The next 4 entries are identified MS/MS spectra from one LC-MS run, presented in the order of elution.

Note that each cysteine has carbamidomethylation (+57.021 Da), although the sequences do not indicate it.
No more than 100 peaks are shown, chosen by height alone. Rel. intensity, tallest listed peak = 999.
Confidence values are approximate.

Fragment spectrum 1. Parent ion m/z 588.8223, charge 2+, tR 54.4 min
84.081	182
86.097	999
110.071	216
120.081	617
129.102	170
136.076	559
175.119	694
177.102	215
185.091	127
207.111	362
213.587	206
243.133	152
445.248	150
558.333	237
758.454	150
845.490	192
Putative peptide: YAPSSIIAGAAR (very likely)
Calculated monoisotopic mass: 1175.6299 Da | Cleavages seen: 5 of 11
Fragment ions: 175.12 [y1] | 445.25 [y5] | 558.33 [y6] | 758.45 [y8] | 845.49 [y9] | 207.11 [a2] | 185.09 [internal PS] | 86.10 [imm L/I] | 136.08 [imm Y]

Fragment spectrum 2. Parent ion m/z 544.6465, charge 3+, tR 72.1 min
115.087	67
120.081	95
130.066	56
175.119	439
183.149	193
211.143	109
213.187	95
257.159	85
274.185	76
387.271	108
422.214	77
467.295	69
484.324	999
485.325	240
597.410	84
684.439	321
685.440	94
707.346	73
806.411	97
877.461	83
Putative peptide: VNAHLGVDAASLPLVR (near certain)
Calculated monoisotopic mass: 1630.9155 Da | Cleavages seen: 9 of 15
Fragment ions: 175.12 [y1] | 274.19 [y2] | 387.27 [y3] | 484.32 [y4] | 597.41 [y5] | 684.44 [y6] | 422.21 [b4] | 806.41 [b8] | 877.46 [b9] | 467.30 [y4-17] | 257.16 [a3] | 183.15 [internal LP-28] | 211.14 [internal LP] | 485.33 [y4 isotope] | 685.44 [y6 isotope]

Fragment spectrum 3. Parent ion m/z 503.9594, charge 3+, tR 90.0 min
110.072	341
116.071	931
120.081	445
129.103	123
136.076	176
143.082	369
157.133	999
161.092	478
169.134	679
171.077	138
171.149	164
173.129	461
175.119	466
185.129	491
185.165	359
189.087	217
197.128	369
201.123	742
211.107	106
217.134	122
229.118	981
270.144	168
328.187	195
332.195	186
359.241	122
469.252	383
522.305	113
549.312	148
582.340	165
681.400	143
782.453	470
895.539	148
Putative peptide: STVEVVLTVLHAGGK (near certain)
Calculated monoisotopic mass: 1508.8562 Da | Cleavages seen: 7 of 14 | From protein: DNA gyrase subunit B (gyrB, A0A4Y3QPB6)
Fragment ions: 332.20 [y4] | 469.25 [y5] | 582.34 [y6] | 681.40 [y7] | 782.45 [y8] | 895.54 [y9] | 189.09 [b2] | 129.10 [y1-18] | 171.08 [b2-18] | 270.14 [b3-18] | 161.09 [a2] | 328.19 [internal VEV] | 110.07 [imm H]

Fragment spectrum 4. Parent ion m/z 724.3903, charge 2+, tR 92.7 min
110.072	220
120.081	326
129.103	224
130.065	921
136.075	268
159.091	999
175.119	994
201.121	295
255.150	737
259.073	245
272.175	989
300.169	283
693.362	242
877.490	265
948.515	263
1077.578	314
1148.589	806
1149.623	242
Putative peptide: WLAEAALAYGVAGR (very likely)
Calculated monoisotopic mass: 1446.7619 Da | Cleavages seen: 6 of 13
Fragment ions: 175.12 [y1] | 693.36 [y7] | 877.49 [y9] | 948.52 [y10] | 1077.58 [y11] | 1148.59 [y12] | 300.17 [b2] | 272.18 [a2] | 136.08 [imm Y] | 159.09 [imm W]

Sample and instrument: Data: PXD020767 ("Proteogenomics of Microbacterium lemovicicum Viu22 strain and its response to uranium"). Species sampled: Microbacterium sp. LEw-1055. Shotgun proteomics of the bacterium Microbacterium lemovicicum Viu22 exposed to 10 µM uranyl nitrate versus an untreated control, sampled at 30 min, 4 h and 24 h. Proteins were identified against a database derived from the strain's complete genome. Sample conditions: strain: Viu22. The peptides come from proteins digested with trypsin. Mass spectrometer: Q Exactive HF.